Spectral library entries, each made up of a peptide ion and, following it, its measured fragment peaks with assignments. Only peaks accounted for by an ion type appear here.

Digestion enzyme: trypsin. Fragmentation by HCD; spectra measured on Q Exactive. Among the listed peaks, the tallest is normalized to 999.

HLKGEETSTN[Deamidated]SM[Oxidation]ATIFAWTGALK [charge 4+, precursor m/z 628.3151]
223.155[147] [a2] 251.150[267] [b2]
260.197[165] [y2] 388.255[312] [y4]
489.304[405] [y5] 502.225[130] [b14^3+]
549.757[326] [b10^2+] 584.268[462] [b11-H2O^2+]
593.273[250] [b11^2+] 657.784[138] [b12-H2O^2+]
666.791[145] [b12^2+] 675.383[506] [y6]
702.307[136] [b13^2+] 743.828[329] [b14-H2O^2+]
746.419[587] [y7] 893.488[999] [y8]
1006.572[276] [y9]
Confidence in the match: very likely

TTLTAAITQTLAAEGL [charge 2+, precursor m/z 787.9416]
132.102[846] [y1] 143.081[404] [int(AA)]
173.092[411] [int(TA)] 175.108[314] [a2]
185.092[439] [b2-H2O] 189.123[999] [y2]
201.087[770] [int(AE)] 203.103[584] [b2]
215.139[405] [int(TL)] 230.113[324] [int(TQ)]
258.109[341] [int(AEG)] 272.124[278] [int(AAE)]
286.176[380] [int(LTA)] 298.176[834] [b3-H2O]
300.156[615] [y3-H2O] 318.166[251] [y3]
357.213[506] [int(LTAA)] 399.224[235] [b4-H2O]
417.235[279] [b4] 470.262[464] [b5-H2O]
541.299[733] [b6-H2O] 559.309[640] [b6]
654.382[402] [b7-H2O] 672.393[382] [b7]
984.537[514] [b10-H2O] 1002.543[432] [b10]
Confidence in the match: near certain

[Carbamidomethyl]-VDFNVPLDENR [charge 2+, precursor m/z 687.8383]
102.055[75] [immonium E] 120.081[210] [immonium F]
129.102[999] [a1] 169.134[100] [int(VP-CO)]
175.119[77] [y1] 197.128[118] [int(VP)]
244.129[86] [a2] 262.118[49] [int(FN)]
272.124[340] [b2] 289.162[52] [y2]
310.212[36] [int(VPL)] 418.204[70] [y3]
419.191[57] [b3] 533.235[84] [b4]
632.304[39] [b5] 743.368[395] [y6]
842.436[55] [b7] 956.480[86] [y8]
1103.548[98] [y9] 1218.574[58] [y10]
Confidence in the match: very likely

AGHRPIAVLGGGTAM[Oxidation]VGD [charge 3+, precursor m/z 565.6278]
129.102[303] [int(VG-CO)] 134.045[295] [y1]
157.097[229] [int(VG)] 191.066[552] [y2]
247.109[130] [int(M[Oxidation]V)] 290.135[230] [y3]
352.203[255] [b7^2+] 401.738[360] [b8^2+]
422.226[122] [b4] 458.280[220] [b9^2+]
486.791[183] [b10^2+] 515.302[184] [b11^2+]
543.812[354] [b12^2+] 585.331[999] [b13-H2O^2+]
594.336[433] [b13^2+] 620.849[564] [b14-H2O^2+]
629.854[328] [b14^2+] 703.397[267] [b7]
774.476[140] [a8] 802.467[557] [b8]
915.548[279] [b9]
Confidence in the match: near certain